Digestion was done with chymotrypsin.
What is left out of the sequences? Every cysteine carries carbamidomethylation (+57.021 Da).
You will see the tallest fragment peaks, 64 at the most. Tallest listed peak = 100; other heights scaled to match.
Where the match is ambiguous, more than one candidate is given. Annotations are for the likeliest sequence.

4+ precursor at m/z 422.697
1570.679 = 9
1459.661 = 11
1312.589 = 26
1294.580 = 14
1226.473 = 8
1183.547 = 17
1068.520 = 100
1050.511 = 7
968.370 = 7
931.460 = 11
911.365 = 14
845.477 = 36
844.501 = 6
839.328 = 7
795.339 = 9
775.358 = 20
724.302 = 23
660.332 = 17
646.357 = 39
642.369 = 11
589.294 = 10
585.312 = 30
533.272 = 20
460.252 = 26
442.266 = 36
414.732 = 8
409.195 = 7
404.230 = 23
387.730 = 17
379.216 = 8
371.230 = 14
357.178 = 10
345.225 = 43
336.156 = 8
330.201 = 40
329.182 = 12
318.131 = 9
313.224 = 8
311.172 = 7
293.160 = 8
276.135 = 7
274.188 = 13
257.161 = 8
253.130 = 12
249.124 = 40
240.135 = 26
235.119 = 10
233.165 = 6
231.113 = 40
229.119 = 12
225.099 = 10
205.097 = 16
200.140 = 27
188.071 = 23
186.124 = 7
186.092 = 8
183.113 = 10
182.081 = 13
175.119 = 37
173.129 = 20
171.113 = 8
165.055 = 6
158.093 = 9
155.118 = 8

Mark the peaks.
mz,ion
1068.520,y9
345.225,y3
175.119,y1
1312.589,y11
460.252,y4
775.358,y7
660.332,y6
1183.547,y10
1294.580,y11-H2O
274.188,y2
229.119,b2
931.460,y8
1459.661,y12
589.294,y5
158.093,y1-NH3
1570.679,y13-H2O
257.161,y2-NH3
1050.511,y9-H2O
409.195,int DHR

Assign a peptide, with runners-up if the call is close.
VEFEDHRDAEDAVR
Est. probability: 99%
Could also be: nothing close